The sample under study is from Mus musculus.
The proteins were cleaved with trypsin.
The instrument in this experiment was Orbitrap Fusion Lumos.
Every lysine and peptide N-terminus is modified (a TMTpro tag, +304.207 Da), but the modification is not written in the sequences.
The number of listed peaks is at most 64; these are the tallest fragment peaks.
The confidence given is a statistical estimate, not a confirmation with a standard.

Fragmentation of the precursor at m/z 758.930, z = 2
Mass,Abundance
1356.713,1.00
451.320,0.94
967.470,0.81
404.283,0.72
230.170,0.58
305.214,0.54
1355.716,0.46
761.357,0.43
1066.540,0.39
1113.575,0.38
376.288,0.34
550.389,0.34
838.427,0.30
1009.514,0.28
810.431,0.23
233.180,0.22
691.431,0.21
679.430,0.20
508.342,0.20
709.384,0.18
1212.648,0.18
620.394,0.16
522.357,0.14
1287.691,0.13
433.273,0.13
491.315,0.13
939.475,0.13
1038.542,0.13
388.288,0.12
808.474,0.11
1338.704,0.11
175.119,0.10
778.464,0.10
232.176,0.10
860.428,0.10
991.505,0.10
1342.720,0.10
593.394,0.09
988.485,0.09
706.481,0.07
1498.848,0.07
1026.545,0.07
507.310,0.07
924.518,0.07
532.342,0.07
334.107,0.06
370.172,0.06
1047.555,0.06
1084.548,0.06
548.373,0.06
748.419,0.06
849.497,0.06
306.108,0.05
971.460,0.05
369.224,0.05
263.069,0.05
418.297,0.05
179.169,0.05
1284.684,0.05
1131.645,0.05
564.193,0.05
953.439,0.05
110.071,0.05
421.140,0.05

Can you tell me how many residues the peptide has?
7 residues in total.

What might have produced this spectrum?
VSW(+31.99)EEVK (90%)

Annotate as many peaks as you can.
305.214 -> cleaved tag, 306.108 -> int(SW(+31.99)), 376.288 -> a1, 404.283 -> b1, 451.320 -> y1, 491.315 -> b2, 550.389 -> y2, 564.193 -> int(SW(+31.99)EE), 679.430 -> y3, 709.384 -> b3, 808.474 -> y4, 810.431 -> a4, 838.427 -> b4, 939.475 -> a5, 967.470 -> b5, 1009.514 -> y5-NH3, 1026.545 -> y5, 1038.542 -> a6, 1066.540 -> b6, 1113.575 -> y6

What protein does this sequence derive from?
Histidine--tRNA ligase, cytoplasmic (Hars1, Q61035), residues 244 to 250.